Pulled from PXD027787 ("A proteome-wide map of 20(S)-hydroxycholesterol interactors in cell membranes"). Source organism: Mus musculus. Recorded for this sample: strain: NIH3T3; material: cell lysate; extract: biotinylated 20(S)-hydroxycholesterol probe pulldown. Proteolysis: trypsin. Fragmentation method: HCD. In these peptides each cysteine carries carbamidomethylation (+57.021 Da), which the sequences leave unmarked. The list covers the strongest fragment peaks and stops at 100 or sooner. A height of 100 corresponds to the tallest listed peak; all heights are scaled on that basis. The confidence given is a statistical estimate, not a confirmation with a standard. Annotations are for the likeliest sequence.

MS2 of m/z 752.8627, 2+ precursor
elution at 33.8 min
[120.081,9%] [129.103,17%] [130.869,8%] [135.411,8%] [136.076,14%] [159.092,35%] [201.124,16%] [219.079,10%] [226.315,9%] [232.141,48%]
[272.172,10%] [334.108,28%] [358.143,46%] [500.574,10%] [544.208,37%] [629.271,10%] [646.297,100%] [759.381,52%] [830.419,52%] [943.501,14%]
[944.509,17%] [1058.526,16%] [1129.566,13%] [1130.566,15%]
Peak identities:
* 201.124 = a2
* 219.079 = internal-M[+15.9949]A
* 232.141 = y2
* 334.108 = internal-M[+15.9949]AD
* 358.143 = b3-H2O
* 544.208 = b5-H2O
* 629.271 = y6-NH3
* 646.297 = y6
* 759.381 = y7
* 830.419 = y8
* 943.501 = y9
* 1058.526 = y10
* 1129.566 = y11
* 1130.566 = y11 M+1
Candidates:
#1 EVM[+15.9949]ADLALPMADGR [almost certain]
Mods: oxidation on M3
Elemental formula: C62H105N17O22S2
Calculated mass: 1503.7062 Da
Share of listed intensity explained: 77%
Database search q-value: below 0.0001
Source protein: Prostacyclin synthase (Ptgis, O35074)